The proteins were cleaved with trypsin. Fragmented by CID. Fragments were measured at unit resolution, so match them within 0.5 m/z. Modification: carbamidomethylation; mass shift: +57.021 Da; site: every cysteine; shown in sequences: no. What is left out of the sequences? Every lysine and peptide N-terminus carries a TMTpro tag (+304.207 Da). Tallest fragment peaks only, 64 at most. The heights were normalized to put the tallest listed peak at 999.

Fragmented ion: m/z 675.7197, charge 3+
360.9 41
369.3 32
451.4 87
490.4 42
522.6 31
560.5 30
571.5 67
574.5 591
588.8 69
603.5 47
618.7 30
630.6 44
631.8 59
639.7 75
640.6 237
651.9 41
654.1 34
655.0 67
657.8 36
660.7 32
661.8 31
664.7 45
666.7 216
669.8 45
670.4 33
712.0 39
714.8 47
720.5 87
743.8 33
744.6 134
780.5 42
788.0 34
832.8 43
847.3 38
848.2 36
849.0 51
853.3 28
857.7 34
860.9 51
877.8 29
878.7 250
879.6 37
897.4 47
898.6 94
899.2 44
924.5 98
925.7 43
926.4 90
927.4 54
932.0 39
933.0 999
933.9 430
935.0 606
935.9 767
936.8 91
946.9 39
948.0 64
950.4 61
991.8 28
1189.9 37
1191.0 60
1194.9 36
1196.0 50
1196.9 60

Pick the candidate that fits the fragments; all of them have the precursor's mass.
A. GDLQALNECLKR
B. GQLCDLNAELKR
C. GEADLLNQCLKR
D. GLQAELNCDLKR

B (GQLCDLNAELKR).

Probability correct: 99%
Peak assignments: y3 = 720.5, y7++ = 574.5, y8++ = 631.8, y9++ = 712.0, b2 = 490.4, b3 = 603.5, b5 = 878.7, b11++ = 926.4, b5 M+1 = 879.6